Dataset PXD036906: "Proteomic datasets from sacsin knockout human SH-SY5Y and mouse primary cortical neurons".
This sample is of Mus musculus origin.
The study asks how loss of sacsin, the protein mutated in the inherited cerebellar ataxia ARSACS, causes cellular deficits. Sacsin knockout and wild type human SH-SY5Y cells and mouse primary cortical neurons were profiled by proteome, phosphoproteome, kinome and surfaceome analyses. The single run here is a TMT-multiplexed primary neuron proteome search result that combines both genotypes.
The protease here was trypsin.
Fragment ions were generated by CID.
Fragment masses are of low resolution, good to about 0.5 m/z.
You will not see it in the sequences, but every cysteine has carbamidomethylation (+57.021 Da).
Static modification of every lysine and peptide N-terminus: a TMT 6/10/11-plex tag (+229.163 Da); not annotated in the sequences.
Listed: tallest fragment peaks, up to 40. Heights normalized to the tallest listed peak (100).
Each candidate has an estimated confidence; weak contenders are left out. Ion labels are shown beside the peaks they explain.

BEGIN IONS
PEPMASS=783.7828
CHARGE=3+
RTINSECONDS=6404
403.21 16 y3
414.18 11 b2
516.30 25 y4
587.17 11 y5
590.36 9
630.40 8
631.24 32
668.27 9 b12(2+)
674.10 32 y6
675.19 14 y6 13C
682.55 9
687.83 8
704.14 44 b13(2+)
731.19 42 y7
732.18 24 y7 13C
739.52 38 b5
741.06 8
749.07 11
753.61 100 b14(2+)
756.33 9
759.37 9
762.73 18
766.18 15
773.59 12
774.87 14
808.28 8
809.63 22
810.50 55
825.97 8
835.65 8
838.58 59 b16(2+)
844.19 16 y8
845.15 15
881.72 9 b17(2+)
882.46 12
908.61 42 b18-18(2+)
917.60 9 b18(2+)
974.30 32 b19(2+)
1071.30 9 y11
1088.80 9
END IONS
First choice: ALPLDPAGNTVGAVIGSALDLR (90%)
Mods: only the fixed ones
Elemental formula: C101[13C]4H178N27[15N]O32
Mass error: -0.0 ppm
Explained intensity: 64%
Protein match: Putative E3 ubiquitin-protein ligase UNKL (Unkl, Q5FWH2)
Location: 405-426
Organism: Mus musculus
Residues whose order the peaks leave open: A1-L2, P3-D5, P6-V11, D20-R22